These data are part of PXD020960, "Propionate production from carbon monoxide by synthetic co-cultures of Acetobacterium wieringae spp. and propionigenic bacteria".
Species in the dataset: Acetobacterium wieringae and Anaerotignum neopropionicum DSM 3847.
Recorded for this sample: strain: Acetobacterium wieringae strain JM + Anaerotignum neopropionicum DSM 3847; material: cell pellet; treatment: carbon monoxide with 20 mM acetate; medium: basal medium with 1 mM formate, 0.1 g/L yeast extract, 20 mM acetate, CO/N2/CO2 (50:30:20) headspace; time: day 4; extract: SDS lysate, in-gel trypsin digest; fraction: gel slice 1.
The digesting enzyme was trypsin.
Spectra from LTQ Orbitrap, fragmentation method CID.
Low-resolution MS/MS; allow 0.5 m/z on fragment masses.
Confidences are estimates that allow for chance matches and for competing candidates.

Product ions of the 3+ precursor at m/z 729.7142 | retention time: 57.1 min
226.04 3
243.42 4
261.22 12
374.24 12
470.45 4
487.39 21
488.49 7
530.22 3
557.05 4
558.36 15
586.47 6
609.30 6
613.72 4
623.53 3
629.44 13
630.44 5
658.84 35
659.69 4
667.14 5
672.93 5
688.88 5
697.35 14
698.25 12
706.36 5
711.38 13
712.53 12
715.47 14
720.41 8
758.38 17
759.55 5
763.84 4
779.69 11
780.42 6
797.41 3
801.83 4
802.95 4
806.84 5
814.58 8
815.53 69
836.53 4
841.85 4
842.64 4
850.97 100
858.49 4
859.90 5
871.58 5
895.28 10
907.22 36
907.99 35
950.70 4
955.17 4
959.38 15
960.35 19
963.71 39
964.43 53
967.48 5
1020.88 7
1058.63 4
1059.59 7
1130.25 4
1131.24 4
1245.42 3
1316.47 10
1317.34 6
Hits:
- GLVEADM(+15.99)EVVADAIEAALINK	confident
Modifications: oxidation on M7
Calculated mass: 2186.1141 Da
Precursor error: +3.1 ppm
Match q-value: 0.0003
Source protein: Serine hydroxymethyltransferase (glyA, A0A5D0WWH9)
Protein positions: 369-389
Precursor neutral mass: 2186.121 Da
Order taken from the database: G1-V3, A5-D6, M7-V9, A11-D12, N20-K21
Fragment annotation:
m/z 261.22: y2
m/z 374.24: y3
m/z 487.39: y4
m/z 558.36: y5
m/z 629.44: y6
m/z 758.38: y7
m/z 871.58: y8
m/z 801.83: y15++
m/z 895.28: y17++
m/z 959.38: y18++
m/z 960.35: b9
m/z 1059.59: b10
m/z 530.22: b10++
m/z 1245.42: b12
m/z 623.53: b12++
m/z 1316.47: b13
m/z 658.84: b13++
m/z 715.47: b14++
m/z 779.69: b15++
m/z 815.53: b16++
m/z 850.97: b17++
m/z 907.22: b18++
m/z 964.43: b19++
m/z 706.36: b14-H2O++
m/z 955.17: b19-H2O++
m/z 488.49: y4 13C
m/z 630.44: y6 13C
m/z 759.55: y7 13C
m/z 1317.34: b13 13C